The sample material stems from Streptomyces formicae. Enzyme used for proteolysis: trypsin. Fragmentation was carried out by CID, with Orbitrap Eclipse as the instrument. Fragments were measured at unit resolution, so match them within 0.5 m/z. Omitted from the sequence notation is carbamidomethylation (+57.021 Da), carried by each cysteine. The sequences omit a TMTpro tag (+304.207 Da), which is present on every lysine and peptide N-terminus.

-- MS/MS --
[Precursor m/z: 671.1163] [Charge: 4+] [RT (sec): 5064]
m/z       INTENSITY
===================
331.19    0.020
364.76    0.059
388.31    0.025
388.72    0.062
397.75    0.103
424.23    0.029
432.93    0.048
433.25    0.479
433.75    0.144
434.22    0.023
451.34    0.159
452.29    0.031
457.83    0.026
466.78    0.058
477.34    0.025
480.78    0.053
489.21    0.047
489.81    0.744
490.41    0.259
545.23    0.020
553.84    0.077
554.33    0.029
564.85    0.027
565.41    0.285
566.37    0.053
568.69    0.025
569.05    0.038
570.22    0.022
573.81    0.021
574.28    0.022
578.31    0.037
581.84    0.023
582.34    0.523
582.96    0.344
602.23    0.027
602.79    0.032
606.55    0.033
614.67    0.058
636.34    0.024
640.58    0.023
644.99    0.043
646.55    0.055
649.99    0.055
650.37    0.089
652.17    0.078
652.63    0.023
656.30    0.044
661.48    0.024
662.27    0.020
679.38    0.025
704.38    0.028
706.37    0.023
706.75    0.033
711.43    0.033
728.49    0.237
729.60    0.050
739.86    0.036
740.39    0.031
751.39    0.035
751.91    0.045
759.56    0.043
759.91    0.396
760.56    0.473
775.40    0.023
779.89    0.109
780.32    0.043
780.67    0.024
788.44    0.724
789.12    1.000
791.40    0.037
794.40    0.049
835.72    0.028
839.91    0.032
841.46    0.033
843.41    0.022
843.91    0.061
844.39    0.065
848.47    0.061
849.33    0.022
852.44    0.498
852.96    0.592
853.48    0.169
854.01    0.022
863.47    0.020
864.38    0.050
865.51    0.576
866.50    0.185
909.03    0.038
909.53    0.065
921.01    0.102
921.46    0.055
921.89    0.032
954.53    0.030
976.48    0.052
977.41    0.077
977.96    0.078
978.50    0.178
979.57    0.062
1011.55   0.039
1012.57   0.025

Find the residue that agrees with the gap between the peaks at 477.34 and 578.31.
Delta = 100.97; match: threonine (T) (residue mass 101.05).

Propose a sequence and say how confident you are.
TATTDAIQGPFAAQYLYNK [high]

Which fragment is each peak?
{"y(1)": 451.34, "y(2)": 565.41, "y(3)": 728.49, "y(4)": 841.46, "y(10)²⁺": 759.91, "y(11)²⁺": 788.44, "y(12)²⁺": 852.96, "b(2)": 477.34, "b(3)": 578.31, "b(4)": 679.38, "b(5)": 794.40, "b(5)²⁺": 397.75, "b(6)": 865.51, "b(7)": 978.50, "b(7)²⁺": 489.81, "b(9)²⁺": 582.34, "b(15)²⁺": 921.01, "y(1)-H2O or b(6)²⁺": 433.25, "y(1) isotope": 452.29, "y(2) isotope": 566.37, "y(3) isotope": 729.60, "b(6) isotope": 866.50, "b(7) isotope": 979.57}

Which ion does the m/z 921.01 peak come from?
m/z 921.01 is assigned as b(15)²⁺, that is, the first 15 residues (TATTDAIQGPFAAQY), charge 2+.

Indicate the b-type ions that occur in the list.
b2, b3, b4, b5, b6, b7, b9 and b15.